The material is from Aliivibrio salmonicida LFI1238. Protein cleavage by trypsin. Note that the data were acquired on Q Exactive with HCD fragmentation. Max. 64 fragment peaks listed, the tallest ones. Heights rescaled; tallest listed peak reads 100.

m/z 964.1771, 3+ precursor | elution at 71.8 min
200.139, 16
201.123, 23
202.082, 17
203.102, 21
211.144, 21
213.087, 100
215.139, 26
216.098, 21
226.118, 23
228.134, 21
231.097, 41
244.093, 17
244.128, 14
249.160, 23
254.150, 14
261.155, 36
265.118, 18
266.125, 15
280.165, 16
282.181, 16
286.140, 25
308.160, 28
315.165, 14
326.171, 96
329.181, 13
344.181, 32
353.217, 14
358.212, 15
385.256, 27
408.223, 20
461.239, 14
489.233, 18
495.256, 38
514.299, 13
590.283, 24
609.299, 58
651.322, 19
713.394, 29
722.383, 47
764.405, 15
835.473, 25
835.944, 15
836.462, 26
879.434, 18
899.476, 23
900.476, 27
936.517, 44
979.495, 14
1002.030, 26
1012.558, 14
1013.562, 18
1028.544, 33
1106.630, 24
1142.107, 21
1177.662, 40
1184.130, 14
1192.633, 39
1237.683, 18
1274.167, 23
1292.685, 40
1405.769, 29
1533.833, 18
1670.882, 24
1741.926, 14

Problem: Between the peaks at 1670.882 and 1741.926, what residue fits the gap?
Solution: Here the gap is 71.044, a match for alanine (A) with its residue mass of 71.037.

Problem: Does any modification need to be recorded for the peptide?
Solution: Nope.

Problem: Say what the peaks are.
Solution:
  261.155 y2
  408.223 y3
  495.256 y4
  609.299 y5
  722.383 y6
  835.473 y7
  936.517 y8
  1106.630 y10
  1177.662 y11
  1292.685 y12
  1405.769 y13
  1533.833 y14
  1670.882 y15
  835.944 y15^2+
  1741.926 y16
  1028.544 y19^2+
  1142.107 y21^2+
  1192.633 y22^2+
  1274.167 y23^2+
  231.097 b2
  344.181 b3
  244.128 y2-NH3
  1184.130 y22-NH3^2+
  213.087 b2-H2O
  326.171 b3-H2O
  489.233 b4-H2O
  590.283 b5-H2O
  203.102 a2
  200.139 NI-CO internal
  201.123 IS internal
  202.082 SN internal
  215.139 TL internal
  216.098 TN internal
  228.134 NI internal
  244.093 DAG internal
  265.118 YT internal
  266.125 HQ internal
  315.165 NIS internal
  329.181 TNI internal

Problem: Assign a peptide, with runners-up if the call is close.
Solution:
1) ETLYTNISNLAHQIDAGLTLLNSFNK [0.90]